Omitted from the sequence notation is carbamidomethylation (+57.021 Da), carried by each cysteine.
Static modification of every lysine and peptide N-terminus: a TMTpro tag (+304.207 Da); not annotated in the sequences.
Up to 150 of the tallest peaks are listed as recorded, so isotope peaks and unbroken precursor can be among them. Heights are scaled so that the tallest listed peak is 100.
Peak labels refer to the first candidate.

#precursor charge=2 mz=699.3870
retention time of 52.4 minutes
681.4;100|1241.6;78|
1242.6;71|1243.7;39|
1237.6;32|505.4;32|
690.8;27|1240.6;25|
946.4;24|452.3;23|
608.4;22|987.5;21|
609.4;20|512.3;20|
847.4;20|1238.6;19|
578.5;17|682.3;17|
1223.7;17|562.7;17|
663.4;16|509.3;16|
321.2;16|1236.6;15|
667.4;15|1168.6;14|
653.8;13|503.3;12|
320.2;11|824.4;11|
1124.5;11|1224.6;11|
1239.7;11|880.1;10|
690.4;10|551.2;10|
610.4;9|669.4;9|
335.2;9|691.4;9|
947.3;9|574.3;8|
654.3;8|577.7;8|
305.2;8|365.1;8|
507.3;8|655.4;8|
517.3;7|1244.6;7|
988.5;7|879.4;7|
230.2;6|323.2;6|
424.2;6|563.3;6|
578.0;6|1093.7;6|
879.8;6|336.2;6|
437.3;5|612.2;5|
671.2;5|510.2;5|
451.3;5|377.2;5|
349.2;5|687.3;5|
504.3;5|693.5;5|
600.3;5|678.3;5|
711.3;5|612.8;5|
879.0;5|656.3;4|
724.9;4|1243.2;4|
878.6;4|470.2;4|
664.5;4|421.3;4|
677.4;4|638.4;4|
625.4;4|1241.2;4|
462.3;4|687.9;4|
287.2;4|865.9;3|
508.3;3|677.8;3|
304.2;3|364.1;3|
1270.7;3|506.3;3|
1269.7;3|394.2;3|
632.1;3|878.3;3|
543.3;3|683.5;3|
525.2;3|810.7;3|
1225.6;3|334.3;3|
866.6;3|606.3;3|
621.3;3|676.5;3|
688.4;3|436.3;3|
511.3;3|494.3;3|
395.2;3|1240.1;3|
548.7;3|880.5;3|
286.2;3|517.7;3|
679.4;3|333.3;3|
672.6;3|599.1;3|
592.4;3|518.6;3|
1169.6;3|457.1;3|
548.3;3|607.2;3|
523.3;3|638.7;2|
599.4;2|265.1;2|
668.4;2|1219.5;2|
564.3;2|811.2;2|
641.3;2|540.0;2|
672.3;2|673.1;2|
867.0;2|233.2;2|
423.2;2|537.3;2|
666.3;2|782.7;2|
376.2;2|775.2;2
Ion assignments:
  946.4 y7
  452.3 b1
  987.5 b5
  847.4 y6
  1223.7 b7
  562.7 b6++
  824.4 b4
  1124.5 b6
  1224.6 b7 isotope
  690.4 prec-H2O++
  669.4 y5-H2O
  947.3 y7 isotope
  574.3 y4
  988.5 b5 isotope
  687.3 y5
  711.3 b3
  394.2 y3-NH3
Proposed sequence: FVCIYHVR
Posterior probability: 0.99
Modified residues: only the fixed ones | Error: -1.1 ppm | Bond coverage: 7 of 7 | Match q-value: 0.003 | Protein match: Periodic tryptophan protein 2 homolog (PWP2, Q15269) | Taxon: Homo sapiens | Precursor neutral mass: 1396.759 Da | Residues whose order the peaks leave open: none

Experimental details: Taxon: Homo sapiens. The sample: strain: Ramos; material: cells; extract: streptavidin enrichment of probe-labelled proteins (protein-directed ABPP); method: TMT multiplex, MS3, Orbitrap; multiplexed conditions: DMSO or competitors FWG-1A, FWG-1B, FWG-2A, FWG-2B (50 µM, 3 h) followed by alkyne probes FWG-3A, FWG-3B, FWG-4A, FWG-4B (10 µM, 1 h); fraction: 01. Protein cleavage by trypsin. These are CID spectra. Expect fragment mass errors of up to 0.5 m/z.